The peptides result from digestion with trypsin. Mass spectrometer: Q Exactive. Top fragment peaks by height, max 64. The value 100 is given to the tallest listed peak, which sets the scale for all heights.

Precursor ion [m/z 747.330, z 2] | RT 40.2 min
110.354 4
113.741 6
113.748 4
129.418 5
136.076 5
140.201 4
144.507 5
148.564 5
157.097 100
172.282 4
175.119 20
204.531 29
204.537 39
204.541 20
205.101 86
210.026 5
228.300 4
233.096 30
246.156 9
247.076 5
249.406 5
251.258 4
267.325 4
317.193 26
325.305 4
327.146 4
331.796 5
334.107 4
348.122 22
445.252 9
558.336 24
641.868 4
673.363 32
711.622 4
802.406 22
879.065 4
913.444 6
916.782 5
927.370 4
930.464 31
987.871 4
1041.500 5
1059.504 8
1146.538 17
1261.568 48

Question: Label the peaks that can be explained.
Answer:
175.12,y1
246.16,y2
317.19,y3
445.25,y4
558.34,y5
673.36,y6
802.41,y7
930.46,y8
1059.50,y9
1146.54,y10
1261.57,y11
233.10,b2
348.12,b3
913.44,y8-NH3
1041.50,y9-H2O
205.10,a2
247.08,internal MD
334.11,internal MDS

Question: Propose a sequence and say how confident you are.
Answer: TMDSEQEDLQAAR (prob. 99%)

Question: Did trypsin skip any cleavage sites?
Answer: Count: 0.

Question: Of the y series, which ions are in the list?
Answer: y1, y2, y3, y4, y5, y6, y7, y8, y9, y10 and y11.

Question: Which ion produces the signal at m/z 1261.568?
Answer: The m/z 1261.568 peak is y11, meaning the last 11 residues (DSEQEDLQAAR), charge 1+.

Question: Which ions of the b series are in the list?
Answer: b2 and b3.